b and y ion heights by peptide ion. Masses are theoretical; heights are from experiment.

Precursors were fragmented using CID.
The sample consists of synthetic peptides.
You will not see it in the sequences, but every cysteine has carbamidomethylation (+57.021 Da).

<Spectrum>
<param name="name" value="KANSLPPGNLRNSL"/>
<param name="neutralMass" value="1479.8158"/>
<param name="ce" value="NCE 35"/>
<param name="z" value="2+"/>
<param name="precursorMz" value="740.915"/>
<m_z>314.182 435.743 484.270 489.278 496.780 514.298 602.362 611.351 631.852 675.368 676.868 773.426 870.479 967.532</m_z>
<RelativeIntensity>0.04 0.02 0.13 0.02 0.26 0.46 0.02 0.09 0.04 0.11 0.13 0.02 0.09 1.00</RelativeIntensity>
<ion>"b3" "y8++" "y9++" "y4" "b10++" "b5" "y5" "b6" "b12++" "b13++" "y13++" "y7" "y8" "y9"</ion>
</Spectrum>

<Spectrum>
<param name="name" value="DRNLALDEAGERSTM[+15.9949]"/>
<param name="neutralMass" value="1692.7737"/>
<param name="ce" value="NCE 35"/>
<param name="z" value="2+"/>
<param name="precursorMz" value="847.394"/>
<m_z>267.101 272.135 354.133 384.171 386.178 448.693 464.230 499.262 510.234 528.259 570.299 592.781 598.267 639.277 654.809 670.831 683.383 696.298 711.830 714.347 764.871 767.335 789.881 798.410 896.378 927.453 998.490 1011.405 1055.512 1124.489 1184.554 1195.526 1308.610 1340.655 1422.653 1427.687 1528.735</m_z>
<RelativeIntensity>0.18 0.03 0.22 0.02 0.16 0.08 0.02 0.26 0.49 0.05 0.11 0.04 0.03 0.16 0.14 0.13 0.15 0.81 0.05 0.11 0.28 0.56 0.28 0.24 0.24 0.03 0.46 0.88 0.10 1.00 0.24 0.87 0.24 0.46 0.77 0.33 0.19</RelativeIntensity>
<ion>"y2" "b2" "y3" "y7++" "b3" "y8++" "b8++" "b4" "y4" "b10++" "b5" "b11++" "y11++" "y5" "y12++" "b12++" "b6" "y6" "y13++" "b13++" "b14++" "y7" "y14++" "b7" "y8" "b8" "b9" "y9" "b10" "y10" "b11" "y11" "y12" "b12" "y13" "b13" "b14"</ion>
</Spectrum>

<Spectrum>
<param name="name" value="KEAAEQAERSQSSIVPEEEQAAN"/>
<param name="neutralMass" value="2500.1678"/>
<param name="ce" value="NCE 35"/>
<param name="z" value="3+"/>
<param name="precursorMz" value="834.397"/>
<m_z>614.799 658.315 701.831 758.374 790.321 807.908 822.895 856.434 887.374 920.955 985.477 986.443 1049.998 1114.027 1149.546 1185.064 1186.559</m_z>
<RelativeIntensity>0.03 0.02 0.02 0.26 0.13 1.00 0.01 0.01 0.56 0.04 0.06 0.10 0.06 0.10 0.20 0.20 0.04</RelativeIntensity>
<ion>"b11++" "b12++" "b13++" "b14++" "y7" "b15++" "y15++" "b16++" "y8" "b17++" "b18++" "y9" "b19++" "b20++" "b21++" "b22++" "y11"</ion>
</Spectrum>